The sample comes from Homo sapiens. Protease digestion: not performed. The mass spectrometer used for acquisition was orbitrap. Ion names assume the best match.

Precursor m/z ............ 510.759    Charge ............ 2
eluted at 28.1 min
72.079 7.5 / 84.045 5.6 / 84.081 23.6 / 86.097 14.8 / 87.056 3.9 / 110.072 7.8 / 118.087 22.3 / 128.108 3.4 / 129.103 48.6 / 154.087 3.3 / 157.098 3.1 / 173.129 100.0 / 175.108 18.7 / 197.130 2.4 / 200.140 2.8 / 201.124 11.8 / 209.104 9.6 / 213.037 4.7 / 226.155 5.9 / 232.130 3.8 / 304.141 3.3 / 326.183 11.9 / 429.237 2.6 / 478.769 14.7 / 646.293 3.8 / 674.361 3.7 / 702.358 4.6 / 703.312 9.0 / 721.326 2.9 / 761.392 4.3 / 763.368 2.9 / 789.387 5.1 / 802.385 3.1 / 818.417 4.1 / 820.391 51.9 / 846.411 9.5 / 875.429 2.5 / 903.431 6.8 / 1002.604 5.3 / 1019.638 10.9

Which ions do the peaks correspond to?
118.087 y1; 175.108 y2; 232.130 y3; 763.368 y9; 820.391 y10; 201.124 b2; 702.358 b8; 789.387 b9; 846.411 b10; 903.431 b11; 157.098 y2-18; 802.385 y10-18; 173.129 a2; 674.361 a8; 761.392 a9; 818.417 a10; 72.079 Imm-V; 86.097 Imm-L/I

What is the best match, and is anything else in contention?
SIGGRGSSSGGV
ID confidence: near certain